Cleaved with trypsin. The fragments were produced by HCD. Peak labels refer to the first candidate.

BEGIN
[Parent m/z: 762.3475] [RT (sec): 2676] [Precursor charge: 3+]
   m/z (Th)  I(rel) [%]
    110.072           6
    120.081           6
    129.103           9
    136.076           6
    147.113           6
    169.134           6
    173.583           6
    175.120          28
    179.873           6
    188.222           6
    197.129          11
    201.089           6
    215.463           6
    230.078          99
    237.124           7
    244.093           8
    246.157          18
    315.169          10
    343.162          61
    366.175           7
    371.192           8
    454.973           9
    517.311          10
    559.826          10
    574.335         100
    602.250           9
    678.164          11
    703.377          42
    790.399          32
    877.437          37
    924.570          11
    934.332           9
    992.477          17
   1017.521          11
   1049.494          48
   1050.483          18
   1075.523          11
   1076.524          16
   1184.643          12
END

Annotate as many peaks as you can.
ion	m/z
immonium Y	136.076
y1	175.120
b2	230.078
internal DQ	244.093
y2	246.157
a3	315.169
b3	343.162
y5	517.311
y6	574.335
y7	703.377
y9	877.437
y10	992.477
y11	1049.494

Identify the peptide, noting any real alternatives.
- DNLLDTYSADQGDSSEGGTLAR [very high, 99%]

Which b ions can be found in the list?
b2 and b3.

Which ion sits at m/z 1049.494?
m/z 1049.494 is assigned as y11, that is, the last 11 residues (GDSSEGGTLAR), charge 1+.